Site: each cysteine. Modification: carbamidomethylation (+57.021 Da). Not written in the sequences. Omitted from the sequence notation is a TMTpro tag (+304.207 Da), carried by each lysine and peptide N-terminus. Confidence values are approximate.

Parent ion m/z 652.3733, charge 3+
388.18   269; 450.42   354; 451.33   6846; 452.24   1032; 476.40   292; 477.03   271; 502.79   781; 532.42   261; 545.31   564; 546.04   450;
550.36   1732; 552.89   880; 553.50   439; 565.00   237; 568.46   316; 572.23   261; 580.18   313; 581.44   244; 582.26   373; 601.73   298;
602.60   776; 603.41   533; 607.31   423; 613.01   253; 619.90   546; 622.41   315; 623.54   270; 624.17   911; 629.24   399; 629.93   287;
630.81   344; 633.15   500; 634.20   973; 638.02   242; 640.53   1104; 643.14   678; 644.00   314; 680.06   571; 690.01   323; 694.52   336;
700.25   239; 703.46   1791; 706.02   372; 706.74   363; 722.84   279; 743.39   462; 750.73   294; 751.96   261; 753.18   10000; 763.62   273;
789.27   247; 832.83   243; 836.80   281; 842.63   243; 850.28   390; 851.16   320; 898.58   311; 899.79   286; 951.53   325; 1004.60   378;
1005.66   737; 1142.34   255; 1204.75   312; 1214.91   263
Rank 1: GIAGSTNVTGDQVK [0.99]
Chemical formula: C71[13C]14H145N19[15N]4O28 | From protein: Fructose-1,6-bisphosphatase 1 (Fbp1, Q9QXD6) | Location: 59-72 | Neutral mass: 1954.098 Da | Peptide ends: one end was not made by the enzyme
Fragment ions:
y1	451.33
y2	550.36
y6	951.53
b8	1004.60
b8++	502.79
b12++	703.46
b13++	753.18
y1 M+1	452.24

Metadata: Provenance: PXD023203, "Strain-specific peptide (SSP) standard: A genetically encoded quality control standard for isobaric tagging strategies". Material from Mus musculus was analysed. Sample conditions: material: liver; mixed channels: liver from 8 mouse strains (129S1/SvImJ, A/J, C57BL/6J, CAST/EiJ, NOD/ShiLtJ, NZO/HlLtJ, PWK/PhJ, WSB/EiJ). Enzyme used for proteolysis: trypsin. The instrument was Orbitrap Eclipse, and the fragmentation method was CID. Fragment m/z values are accurate only to about 0.5.